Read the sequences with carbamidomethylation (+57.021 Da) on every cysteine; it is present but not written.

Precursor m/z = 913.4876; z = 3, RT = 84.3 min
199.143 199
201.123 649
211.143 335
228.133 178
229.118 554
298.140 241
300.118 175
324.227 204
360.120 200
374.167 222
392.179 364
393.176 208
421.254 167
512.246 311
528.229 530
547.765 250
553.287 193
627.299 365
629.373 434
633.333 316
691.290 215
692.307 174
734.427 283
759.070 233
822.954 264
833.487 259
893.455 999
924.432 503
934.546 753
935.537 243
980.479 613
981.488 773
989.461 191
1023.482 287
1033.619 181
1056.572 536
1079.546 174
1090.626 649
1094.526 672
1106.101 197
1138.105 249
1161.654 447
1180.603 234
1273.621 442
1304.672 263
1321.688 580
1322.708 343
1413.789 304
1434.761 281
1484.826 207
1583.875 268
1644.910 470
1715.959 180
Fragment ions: y6+ = 734.43; y7+ +V = 833.49; y8+ +T = 934.55; y9+ +V = 1033.62; y10+ +G = 1090.63; y11+ +A = 1161.65; y12+ +C = 1321.69; y13+ +L = 1434.76; y15+ +PL = 1644.91; y15++ = 822.95; y16+ +A = 1715.96; y20++ = 1056.57; b6+ = 627.30; b9+ +PAE = 924.43; b10+ +V = 1023.48; b11+ +A = 1094.53; b13+ +PL = 1304.67; internal AGV = 228.13; internal PSD = 300.12; internal PLL = 324.23
Candidate: VPSDLDPAEVAPLLCAGVTVFNGIRK - 90%
Elemental formula: C122H200N32O37S; Calculated monoisotopic mass: 2737.4473 Da; Mass error: -2.3 ppm; Cleavages seen: 12 of 25; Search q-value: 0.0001

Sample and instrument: Source organism: Aspergillus brasiliensis CBS 101740. The sample: strain: CBS 101740; material: conidia; treatment: pulsed light; dose: 1.24 J/cm2. The proteins were cleaved with trypsin. Tandem mass spectra were obtained on Q Exactive HF.